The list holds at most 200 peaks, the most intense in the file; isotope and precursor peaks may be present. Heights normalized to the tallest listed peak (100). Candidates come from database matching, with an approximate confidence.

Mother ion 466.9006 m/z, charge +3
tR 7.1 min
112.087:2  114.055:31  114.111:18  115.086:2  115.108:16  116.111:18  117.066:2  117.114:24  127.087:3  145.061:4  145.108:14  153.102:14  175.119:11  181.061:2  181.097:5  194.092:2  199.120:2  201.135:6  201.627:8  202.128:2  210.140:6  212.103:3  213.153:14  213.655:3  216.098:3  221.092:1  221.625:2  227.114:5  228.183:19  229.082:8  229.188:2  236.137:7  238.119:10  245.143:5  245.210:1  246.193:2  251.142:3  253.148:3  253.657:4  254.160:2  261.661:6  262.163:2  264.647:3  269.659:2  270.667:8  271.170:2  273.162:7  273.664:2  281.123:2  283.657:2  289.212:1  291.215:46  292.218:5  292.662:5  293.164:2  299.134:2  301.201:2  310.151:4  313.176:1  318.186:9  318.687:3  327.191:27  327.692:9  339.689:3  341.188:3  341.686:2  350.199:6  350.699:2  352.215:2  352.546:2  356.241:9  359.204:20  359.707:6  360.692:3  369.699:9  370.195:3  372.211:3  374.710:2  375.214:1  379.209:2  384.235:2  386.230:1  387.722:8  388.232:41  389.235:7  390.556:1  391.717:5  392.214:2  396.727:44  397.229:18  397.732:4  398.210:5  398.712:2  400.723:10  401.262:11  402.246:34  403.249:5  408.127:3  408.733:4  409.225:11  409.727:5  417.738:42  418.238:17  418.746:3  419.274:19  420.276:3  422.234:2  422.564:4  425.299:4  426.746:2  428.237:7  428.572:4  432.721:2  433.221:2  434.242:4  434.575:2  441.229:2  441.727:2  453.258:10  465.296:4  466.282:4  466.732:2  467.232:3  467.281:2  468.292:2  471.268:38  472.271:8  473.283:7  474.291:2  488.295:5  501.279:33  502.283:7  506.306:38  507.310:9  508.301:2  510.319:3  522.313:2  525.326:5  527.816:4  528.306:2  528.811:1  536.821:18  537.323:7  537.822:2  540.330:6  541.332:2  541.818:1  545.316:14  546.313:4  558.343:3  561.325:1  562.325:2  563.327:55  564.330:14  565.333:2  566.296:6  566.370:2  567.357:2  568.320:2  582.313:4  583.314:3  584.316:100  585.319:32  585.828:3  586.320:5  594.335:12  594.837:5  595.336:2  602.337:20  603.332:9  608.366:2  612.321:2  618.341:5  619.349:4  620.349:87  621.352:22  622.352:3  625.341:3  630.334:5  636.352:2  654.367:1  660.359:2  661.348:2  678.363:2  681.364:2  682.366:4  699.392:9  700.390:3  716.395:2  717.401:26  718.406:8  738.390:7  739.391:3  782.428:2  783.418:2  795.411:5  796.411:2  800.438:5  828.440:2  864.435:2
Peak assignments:
- 114.111: reporter ion
- 115.108: reporter ion
- 116.111: reporter ion
- 117.066: internal-GS-28
- 117.114: reporter ion
- 145.061: internal-GS
- 145.108: tag ion
- 201.627: y2-17^2
- 202.128: y2-17^2 M+1
- 210.140: y2^2
- 212.103: internal-PGG
- 216.098: internal-SQ
- 229.082: b2
- 245.143: y3-17^2
- 251.142: b3^2
- 253.657: y3^2
- 254.160: y3^2 M+1
- 273.162: y4-18^2
- 273.664: y4-18^2 M+1
- 291.215: y1
- 292.218: y1 M+1
- 292.662: b4-98^2
- 293.164: b4-98^2 M+1
- 299.134: internal-PGGS
- 341.188: b5-98^2
- 350.199: y6-18^2
- 350.699: y6-18^2 M+1
- 359.204: y6^2
- 359.707: y6^2 M+1
- 369.699: b6-98^2
- 388.232: internal-DK[iTRAQ4plex]
- 389.235: internal-DK[iTRAQ4plex] M+1
- 398.210: b7-98^2
- 398.712: b7-98^2 M+1
- 400.723: y7-98^2
- 401.262: y2-18
- 402.246: y2-17
- 403.249: y2-17 M+1
- 419.274: y2
- 420.276: y2 M+1
- 434.242: precursor-98^3
- 434.575: precursor-98^3 M+1
- 473.283: a3
- 474.291: a3 M+1
- 488.295: y3-18
- 501.279: b3
- 502.283: b3 M+1
- 506.306: y3
- 507.310: y3 M+1
- 536.821: y8-98^2
- 537.323: y8-98^2 M+1
- 537.822: y8-98^2 M+2
- 545.316: y4-18
- 563.327: y4
- 564.330: y4 M+1
- 565.333: y4 M+2
- 584.316: b4-98
- 585.319: b4-98 M+1
- 586.320: b4-98 M+2
- 594.335: y9-98^2
- 594.837: y9-98^2 M+1
- 595.336: y9-98^2 M+2
- 602.337: y5-18
- 620.349: y5
- 621.352: y5 M+1
- 622.352: y5 M+2
- 681.364: b5-98
- 699.392: y6-18
- 700.390: y6-18 M+1
- 717.401: y6
- 718.406: y6 M+1
- 738.390: b6-98
- 739.391: b6-98 M+1
- 795.411: b7-98
- 796.411: b7-98 M+1
- 800.438: y7-98
Suggested sequence: [Acetyl]-ADK[iTRAQ4plex]T[Phospho]PGGSQK[iTRAQ4plex] (confidence 0.99)
Modified residues: acetylation on the N-terminus, an iTRAQ 4-plex tag on K3, phosphorylation on T4 and an iTRAQ 4-plex tag on K10; Elemental formula: C50[13C]6H96N15[15N]2O22P; Precursor mass error: +0.3 ppm; Explained intensity: 60%; Bonds covered: 8 of 9; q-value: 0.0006; Protein's organism: Homo sapiens; Observed mass: 1397.680 Da

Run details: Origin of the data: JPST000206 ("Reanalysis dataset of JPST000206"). Derived from Homo sapiens. Experimental condition: strain: HCT116; material: cells; extract: IMAC phosphopeptide enrichment; itraq mix: metastatic clone (116, 117) and non-metastatic parent clone (114, 115). The enzyme used for digestion was trypsin. The instrument was LTQ Orbitrap Velos.